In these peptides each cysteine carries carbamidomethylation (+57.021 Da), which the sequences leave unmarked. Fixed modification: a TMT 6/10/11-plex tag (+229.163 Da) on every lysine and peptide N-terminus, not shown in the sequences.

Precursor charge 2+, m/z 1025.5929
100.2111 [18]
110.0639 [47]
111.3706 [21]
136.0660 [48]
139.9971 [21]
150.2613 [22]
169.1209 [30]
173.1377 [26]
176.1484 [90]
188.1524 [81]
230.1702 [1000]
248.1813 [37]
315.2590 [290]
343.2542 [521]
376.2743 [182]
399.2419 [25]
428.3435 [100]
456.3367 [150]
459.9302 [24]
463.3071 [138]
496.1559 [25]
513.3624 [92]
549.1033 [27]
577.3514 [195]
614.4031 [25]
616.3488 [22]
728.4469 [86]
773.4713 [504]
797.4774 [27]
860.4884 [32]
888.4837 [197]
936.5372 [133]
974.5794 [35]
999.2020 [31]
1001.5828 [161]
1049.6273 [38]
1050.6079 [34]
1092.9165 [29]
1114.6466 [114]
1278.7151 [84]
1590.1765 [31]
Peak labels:
230.1702  cleaved tag
315.2590  a1
343.2542  b1
376.2743  y1
428.3435  a2
456.3367  b2
463.3071  y2
513.3624  b3
577.3514  y3
614.4031  b4
728.4469  b5
773.4713  y5
860.4884  a6
888.4837  b6
936.5372  y6
1001.5828  b7
1049.6273  y7
1114.6466  b8
First choice: LIGTNCIIYPVNSK [0.99]
Modifications: only the fixed ones; Molecular formula: C87[13C]8H158N20[15N]2O25S; Calculated monoisotopic mass: 2049.1698 Da; Error: +0.7 ppm; Intensity explained: 83%; Bonds covered: 12 of 13; Source protein: (E3-independent) E2 ubiquitin-conjugating enzyme (UBE2O, Q9C0C9); Position in protein: 177-190; Organism: Homo sapiens; Order taken from the database: P10-V11

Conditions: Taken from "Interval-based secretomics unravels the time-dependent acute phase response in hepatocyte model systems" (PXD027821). Organism of origin: Homo sapiens. Recorded for this sample: material: secretome (cell culture supernatant). The peptides come from proteins digested with trypsin. Measured on Q Exactive.